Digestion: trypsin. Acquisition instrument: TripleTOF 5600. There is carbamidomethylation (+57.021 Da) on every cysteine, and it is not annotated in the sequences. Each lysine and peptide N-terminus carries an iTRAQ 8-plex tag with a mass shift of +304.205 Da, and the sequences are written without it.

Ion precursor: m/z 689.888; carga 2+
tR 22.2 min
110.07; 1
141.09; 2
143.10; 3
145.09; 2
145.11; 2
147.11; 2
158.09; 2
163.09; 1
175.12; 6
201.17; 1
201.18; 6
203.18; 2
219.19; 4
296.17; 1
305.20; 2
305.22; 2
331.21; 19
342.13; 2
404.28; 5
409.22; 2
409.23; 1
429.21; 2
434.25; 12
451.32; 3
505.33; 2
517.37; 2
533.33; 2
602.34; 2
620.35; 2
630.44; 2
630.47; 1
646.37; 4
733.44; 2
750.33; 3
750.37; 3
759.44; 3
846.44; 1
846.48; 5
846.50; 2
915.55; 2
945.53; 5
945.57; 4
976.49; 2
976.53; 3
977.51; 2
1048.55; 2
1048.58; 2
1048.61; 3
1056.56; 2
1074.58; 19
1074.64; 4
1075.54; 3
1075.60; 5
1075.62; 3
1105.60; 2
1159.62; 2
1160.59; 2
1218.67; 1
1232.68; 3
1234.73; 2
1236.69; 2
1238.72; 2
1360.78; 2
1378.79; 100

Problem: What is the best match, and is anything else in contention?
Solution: {"EVSISLDGVR": 0.99}

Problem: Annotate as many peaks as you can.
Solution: y1 175.12 | y3 331.21 | y7 759.44 | y8 846.48 | y9 945.53 | b1 434.25 | b2 533.33 | b3 620.35 | b4 733.44 | b7 1048.58 | b8 1105.60 | y1-NH3 158.09 | y4-NH3 429.21 | b3-H2O 602.34 | b6-H2O 915.55 | a2 505.33 | parent 1378.79

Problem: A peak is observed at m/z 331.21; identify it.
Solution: What appears at m/z 331.21 is y3, namely the last 3 residues (GVR), charge 1+.

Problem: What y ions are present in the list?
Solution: y1, y3, y7, y8 and y9.

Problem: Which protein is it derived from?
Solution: N-acetyltransferase domain-containing protein (Ahy_A07g031001, A0A445C2I9), residues 45 to 54.

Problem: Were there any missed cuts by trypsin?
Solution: None.